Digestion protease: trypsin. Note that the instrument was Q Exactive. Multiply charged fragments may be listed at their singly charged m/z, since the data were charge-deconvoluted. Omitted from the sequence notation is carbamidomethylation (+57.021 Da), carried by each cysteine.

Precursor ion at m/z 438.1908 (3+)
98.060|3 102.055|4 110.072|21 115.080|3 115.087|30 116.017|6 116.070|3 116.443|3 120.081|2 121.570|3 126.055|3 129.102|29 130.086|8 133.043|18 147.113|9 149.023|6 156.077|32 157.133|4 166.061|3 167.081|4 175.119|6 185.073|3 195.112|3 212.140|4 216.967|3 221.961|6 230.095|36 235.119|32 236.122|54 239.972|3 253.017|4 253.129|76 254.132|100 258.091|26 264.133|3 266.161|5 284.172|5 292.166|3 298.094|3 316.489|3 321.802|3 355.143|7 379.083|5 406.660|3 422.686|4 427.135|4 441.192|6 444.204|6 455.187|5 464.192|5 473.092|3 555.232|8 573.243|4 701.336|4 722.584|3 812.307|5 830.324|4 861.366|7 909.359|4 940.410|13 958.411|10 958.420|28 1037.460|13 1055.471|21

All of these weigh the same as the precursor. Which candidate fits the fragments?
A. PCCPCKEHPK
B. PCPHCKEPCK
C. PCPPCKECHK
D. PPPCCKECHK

Result: C, PCPPCKECHK. Matches (b and y ions) = 3 for A, 7 for B, 10 for C and 8 for D.

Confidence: near certain
Ion assignments: 102.055 Imm-E, 110.072 Imm-H, 129.102 y1-H2O, 130.086 y1-NH3, 133.043 Imm-C(cam), 147.113 y1, 230.095 a2, 258.091 b2, 266.161 y2-H2O, 284.172 y2, 355.143 b3, 427.135 int. ECH, 444.204 y3, 555.232 y4-H2O, 573.243 y4, 701.336 y5, 861.366 y6, 940.410 y7-H2O, 958.420 y7, 1037.460 y8-H2O, 1055.471 y8